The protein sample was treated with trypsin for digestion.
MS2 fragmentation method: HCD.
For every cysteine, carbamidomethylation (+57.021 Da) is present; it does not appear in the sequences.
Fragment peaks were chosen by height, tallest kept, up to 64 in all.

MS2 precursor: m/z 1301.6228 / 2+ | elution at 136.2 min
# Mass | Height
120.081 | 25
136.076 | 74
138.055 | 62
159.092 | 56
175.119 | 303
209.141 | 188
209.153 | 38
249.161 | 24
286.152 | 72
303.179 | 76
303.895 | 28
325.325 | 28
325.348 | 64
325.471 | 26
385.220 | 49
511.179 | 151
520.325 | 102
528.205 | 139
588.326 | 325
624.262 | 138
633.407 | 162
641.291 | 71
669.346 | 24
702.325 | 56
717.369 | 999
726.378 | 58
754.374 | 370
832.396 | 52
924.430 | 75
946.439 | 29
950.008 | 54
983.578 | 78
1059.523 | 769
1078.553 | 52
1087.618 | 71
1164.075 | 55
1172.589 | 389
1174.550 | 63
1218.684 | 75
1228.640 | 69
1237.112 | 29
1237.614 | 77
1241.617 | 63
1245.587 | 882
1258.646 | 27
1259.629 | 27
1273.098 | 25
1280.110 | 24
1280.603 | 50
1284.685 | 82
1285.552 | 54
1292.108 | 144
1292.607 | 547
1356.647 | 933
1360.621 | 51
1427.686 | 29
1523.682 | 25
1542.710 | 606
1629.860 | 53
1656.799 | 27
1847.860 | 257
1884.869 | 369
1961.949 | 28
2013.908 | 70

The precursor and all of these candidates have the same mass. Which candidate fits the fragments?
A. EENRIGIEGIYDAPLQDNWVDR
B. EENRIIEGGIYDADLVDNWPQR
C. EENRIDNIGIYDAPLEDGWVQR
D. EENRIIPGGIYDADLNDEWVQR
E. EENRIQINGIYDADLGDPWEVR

D.

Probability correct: 90%
Peaks accounted for: y5 = 717.37; y10 = 1245.59; y8 = 1059.52; y20(2+) = 1172.59; y4 = 588.33; y1 = 175.12; y16 = 1847.86; y21(2+) 13C = 1237.61; y2 = 303.18; y16(2+) = 924.43; imm(Y) = 136.08; y2-NH3 = 286.15; y9 = 1174.55; imm(W) = 159.09; y20-NH3(2+) = 1164.08; y6 = 832.40; y11 = 1360.62; y3-NH3 = 385.22; y21(2+) = 1237.11; y7 = 946.44; y12 = 1523.68